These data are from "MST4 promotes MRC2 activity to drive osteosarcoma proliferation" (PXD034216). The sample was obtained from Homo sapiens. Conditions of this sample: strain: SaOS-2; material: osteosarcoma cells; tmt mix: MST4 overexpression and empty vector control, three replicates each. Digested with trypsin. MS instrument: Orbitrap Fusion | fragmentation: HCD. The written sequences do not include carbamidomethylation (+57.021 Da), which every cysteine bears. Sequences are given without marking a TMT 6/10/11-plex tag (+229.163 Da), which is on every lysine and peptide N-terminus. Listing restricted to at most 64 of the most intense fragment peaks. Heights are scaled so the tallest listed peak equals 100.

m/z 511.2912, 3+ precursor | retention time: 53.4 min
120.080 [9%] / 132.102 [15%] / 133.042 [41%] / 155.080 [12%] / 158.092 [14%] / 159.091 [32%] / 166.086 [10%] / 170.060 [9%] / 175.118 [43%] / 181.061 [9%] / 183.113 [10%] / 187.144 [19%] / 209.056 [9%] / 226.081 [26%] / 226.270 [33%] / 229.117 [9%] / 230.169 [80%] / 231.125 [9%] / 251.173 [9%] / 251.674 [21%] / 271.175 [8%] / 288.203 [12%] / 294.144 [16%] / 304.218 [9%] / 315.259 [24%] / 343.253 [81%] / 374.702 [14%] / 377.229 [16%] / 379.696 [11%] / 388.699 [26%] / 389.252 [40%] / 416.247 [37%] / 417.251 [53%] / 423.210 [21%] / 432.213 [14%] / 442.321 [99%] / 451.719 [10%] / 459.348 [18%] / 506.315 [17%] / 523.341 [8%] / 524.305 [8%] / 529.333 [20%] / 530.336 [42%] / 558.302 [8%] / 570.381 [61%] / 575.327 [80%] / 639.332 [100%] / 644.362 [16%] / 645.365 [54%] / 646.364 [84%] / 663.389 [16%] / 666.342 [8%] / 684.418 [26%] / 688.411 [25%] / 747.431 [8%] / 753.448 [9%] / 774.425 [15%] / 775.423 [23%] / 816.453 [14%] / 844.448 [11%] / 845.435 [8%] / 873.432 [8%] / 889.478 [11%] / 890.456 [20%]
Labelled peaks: 133.042: immonium C(cam); 158.092: y1-NH3; 159.091: immonium W; 175.118: y1; 230.169: intact tag; 271.175: y2-NH3; 288.203: y2; 315.259: a1; 343.253: b1; 389.252: y3; 442.321: b2; 558.302: y4-NH3; 570.381: b3; 575.327: y4; 684.418: b4; 688.411: y5; 816.453: a5; 844.448: b5
Suggested sequence: LVQNCLWTLR (99%)
Chemical formula: C66[13C]4H115N18[15N]O17S | Calculated mass: 1530.8544 Da | Precursor error: -1.7 ppm | Cleavages seen: 9 of 9